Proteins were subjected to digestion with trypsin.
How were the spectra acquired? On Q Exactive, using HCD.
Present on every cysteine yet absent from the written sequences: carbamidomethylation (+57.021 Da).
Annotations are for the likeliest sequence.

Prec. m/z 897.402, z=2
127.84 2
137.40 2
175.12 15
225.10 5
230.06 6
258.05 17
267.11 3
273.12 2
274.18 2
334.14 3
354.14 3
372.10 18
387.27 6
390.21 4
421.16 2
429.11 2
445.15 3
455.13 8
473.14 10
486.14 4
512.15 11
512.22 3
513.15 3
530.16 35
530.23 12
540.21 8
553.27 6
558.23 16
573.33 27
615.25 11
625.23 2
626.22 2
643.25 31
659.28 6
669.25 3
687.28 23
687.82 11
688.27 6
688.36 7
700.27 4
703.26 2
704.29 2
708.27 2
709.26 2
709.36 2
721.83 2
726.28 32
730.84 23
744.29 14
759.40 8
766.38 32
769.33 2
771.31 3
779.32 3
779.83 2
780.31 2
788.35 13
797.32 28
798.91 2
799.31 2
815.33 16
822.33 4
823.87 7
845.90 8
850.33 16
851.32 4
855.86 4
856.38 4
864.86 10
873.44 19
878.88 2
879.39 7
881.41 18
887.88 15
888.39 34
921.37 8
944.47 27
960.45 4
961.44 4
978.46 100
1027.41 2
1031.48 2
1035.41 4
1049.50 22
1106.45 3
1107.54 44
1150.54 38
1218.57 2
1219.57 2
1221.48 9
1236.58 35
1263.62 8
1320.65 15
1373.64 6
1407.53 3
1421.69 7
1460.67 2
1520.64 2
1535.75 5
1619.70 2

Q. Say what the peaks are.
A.
- 1107.54: y10
- 1236.58: y11
- 888.39: p-H2O^2+
- 944.47: y9
- 573.33: y5
- 687.28: b6
- 730.84: y13^2+
- 873.44: y8
- 558.23: b5
- 850.33: b7
- 175.12: y1
- 788.35: y14^2+
- 530.23: a5
- 1221.48: b11
- 921.37: b8
- 540.21: b5-H2O
- 759.40: y7
- 823.87: y15^2+
- 688.36: y6
- 1373.64: y12
- 659.28: a6
- 387.27: y3
- 1035.41: b9
- 822.33: a7
- 354.14: internal SHE
- 1106.45: b10
- 1407.53: b13
- 669.25: b6-H2O
- 334.14: b3
- 1619.70: b15
- 721.83: y13-H2O^2+
- 274.18: y2
- 1219.57: y11-H2O isotope
- 1218.57: y11-H2O
- 779.83: y14-NH3^2+
- 421.16: b4
- 1460.67: y13

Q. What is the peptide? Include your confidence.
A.
1) FADSHEYANADGELVR (0.99)

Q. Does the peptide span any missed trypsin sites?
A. None.

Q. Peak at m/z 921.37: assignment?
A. The ion observed at m/z 921.37 is b8. It represents the first 8 residues (FADSHEYA), charge 1+.